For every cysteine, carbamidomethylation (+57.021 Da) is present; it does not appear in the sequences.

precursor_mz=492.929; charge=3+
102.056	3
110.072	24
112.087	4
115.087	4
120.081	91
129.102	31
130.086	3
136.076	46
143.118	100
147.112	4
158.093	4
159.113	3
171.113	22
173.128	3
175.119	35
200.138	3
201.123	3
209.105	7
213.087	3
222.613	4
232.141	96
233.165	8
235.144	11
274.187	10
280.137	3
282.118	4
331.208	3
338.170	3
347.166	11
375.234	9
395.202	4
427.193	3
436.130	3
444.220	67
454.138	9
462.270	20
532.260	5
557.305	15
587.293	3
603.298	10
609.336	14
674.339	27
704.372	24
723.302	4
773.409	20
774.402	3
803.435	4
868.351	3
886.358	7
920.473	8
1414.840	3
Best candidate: VSHAHAAVFLPDGR [firm, 99%]
Modified residues: none
Chemical formula: C66H101N21O18
Monoisotopic mass: 1475.7633 Da
Explained intensity: 73%
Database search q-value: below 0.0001
Residues whose order the peaks leave open: V1-A4
Peak labels:
102.056	3 = none
110.072	24 = immonium H
112.087	4 = immonium R-NH3
115.087	4 = none
120.081	91 = immonium F
129.102	31 = none
130.086	3 = none
136.076	46 = none
143.118	100 = internal AV-CO
147.112	4 = none
158.093	4 = y1-NH3
159.113	3 = a2
171.113	22 = internal AV
173.128	3 = none
175.119	35 = y1
200.138	3 = none
201.123	3 = none
209.105	7 = internal HA
213.087	3 = internal PD
222.613	4 = y4++
232.141	96 = y2
233.165	8 = none
235.144	11 = none
274.187	10 = none
280.137	3 = none
282.118	4 = none
331.208	3 = none
338.170	3 = none
347.166	11 = y3
375.234	9 = none
395.202	4 = b4
427.193	3 = y4-NH3
436.130	3 = none
444.220	67 = y4
454.138	9 = none
462.270	20 = none
532.260	5 = b5
557.305	15 = y5
587.293	3 = none
603.298	10 = b6
609.336	14 = none
674.339	27 = b7
704.372	24 = y6
723.302	4 = none
773.409	20 = b8
774.402	3 = none
803.435	4 = y7
868.351	3 = none
886.358	7 = none
920.473	8 = b9
1414.840	3 = none

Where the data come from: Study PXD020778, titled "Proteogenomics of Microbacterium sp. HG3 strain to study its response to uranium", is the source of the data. This sample is of Microbacterium sp. origin. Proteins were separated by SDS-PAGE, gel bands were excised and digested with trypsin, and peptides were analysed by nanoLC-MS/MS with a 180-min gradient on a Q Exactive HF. The sample: strain: HG3. Digested with trypsin. The experiment used Q Exactive HF as its mass spectrometer.